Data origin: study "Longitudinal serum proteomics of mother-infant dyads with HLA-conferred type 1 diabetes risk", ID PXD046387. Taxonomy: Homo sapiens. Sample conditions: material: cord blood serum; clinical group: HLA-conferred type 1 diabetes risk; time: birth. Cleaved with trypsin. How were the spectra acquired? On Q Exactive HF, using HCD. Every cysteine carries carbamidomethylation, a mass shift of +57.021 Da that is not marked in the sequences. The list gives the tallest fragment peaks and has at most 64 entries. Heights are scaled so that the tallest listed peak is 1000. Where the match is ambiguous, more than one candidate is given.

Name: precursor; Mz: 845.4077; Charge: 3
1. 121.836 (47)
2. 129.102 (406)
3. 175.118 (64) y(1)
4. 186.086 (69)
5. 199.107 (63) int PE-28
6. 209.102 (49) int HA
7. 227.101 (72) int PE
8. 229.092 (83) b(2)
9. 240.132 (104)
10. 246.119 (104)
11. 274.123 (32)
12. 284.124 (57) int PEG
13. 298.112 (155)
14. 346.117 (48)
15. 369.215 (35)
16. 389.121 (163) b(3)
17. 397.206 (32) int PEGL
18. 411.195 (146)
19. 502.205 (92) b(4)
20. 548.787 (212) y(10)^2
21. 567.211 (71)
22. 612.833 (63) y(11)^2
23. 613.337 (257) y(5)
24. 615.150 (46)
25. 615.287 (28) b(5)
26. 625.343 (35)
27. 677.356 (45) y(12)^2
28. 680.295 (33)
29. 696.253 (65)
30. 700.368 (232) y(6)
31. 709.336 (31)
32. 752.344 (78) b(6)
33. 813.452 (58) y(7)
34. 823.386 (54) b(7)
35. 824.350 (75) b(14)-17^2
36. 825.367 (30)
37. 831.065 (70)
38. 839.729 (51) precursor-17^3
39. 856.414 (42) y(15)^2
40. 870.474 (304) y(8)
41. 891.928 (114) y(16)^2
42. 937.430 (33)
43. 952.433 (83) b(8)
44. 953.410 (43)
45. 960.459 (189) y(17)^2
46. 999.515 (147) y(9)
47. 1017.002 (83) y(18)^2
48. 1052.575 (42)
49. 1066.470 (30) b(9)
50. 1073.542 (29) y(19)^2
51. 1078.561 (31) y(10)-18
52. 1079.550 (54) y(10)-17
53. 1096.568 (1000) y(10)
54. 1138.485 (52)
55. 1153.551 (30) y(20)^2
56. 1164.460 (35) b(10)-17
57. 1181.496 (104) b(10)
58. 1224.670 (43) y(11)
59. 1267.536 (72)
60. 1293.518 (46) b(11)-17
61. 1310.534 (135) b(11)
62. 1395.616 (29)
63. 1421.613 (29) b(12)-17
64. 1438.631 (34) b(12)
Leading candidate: (carb)-GQCIIHAENDEKPEGLSPNLNR
Conf.: 85%
Lower-ranked matches: something unlisted 15%
Precursor mass error: +1.3 ppm; Matched intensity: 71%; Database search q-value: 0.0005; Source protein: Alpha-fetoprotein (AFP, P02771); Location: 311-332; Neutral mass: 2533.201 Da